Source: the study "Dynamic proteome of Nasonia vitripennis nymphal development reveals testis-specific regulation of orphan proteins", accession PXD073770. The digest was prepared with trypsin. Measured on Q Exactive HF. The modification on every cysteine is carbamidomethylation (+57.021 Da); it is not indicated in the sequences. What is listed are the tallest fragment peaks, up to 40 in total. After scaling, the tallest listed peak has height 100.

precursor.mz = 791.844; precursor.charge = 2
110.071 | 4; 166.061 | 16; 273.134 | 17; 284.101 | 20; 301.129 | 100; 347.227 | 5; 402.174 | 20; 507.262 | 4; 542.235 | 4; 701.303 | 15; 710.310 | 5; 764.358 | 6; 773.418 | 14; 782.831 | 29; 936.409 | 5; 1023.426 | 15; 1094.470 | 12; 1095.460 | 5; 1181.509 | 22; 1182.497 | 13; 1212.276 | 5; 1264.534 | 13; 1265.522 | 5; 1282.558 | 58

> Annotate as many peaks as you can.
ion	m/z
y3	347.227
y4	507.262
y6	764.358
y8	936.409
y9	1023.426
y10	1094.470
y11	1181.509
y12	1282.558
y13^2	710.310
b2	301.129
b3	402.174
y12-H2O	1264.534
y12-NH3	1265.522
y13-H2O^2	701.303
b5-H2O	542.235
a2	273.134
p-H2O^2	782.831
H immonium	110.071

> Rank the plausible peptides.
YHTSASGDEQCSLK
Conf.: secure

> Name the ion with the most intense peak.
The signal at m/z 301.129 is annotated b2: the first 2 residues (YH), charge 1+.